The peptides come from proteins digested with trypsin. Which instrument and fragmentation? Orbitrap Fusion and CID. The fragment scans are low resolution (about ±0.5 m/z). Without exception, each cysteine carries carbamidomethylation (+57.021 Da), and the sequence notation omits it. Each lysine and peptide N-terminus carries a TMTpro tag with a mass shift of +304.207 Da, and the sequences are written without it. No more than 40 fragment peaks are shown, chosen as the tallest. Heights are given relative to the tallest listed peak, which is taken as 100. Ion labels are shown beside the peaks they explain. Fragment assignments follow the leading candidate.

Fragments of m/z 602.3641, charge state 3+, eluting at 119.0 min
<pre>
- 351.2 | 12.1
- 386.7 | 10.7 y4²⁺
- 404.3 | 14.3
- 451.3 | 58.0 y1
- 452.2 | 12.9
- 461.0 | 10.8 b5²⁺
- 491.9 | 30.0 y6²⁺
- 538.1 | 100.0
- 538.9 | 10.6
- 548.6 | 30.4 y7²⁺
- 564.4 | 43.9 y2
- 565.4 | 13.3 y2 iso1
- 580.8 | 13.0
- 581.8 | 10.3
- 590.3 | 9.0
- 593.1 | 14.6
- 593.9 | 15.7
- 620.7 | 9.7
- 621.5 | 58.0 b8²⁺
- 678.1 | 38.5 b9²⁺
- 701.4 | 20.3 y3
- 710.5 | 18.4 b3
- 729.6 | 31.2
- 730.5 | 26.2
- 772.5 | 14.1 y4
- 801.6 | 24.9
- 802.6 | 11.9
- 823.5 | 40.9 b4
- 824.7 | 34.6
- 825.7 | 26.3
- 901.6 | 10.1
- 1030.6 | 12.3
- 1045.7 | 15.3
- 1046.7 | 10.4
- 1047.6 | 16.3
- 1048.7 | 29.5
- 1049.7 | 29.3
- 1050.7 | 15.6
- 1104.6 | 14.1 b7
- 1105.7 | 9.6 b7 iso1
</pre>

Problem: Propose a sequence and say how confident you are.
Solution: FEEIPIAHIK (confidence 0.99)

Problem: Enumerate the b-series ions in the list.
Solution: b3, b4, b5, b7, b8 and b9.

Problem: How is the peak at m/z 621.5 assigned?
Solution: Ion: b8²⁺. m/z: 621.5. Corresponds to the first 8 residues (FEEIPIAH), charge 2+.

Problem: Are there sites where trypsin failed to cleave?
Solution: Count: 0.

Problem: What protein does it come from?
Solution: Small ribosomal subunit protein uS11m (MRPS11, P82912), residues 80 to 89.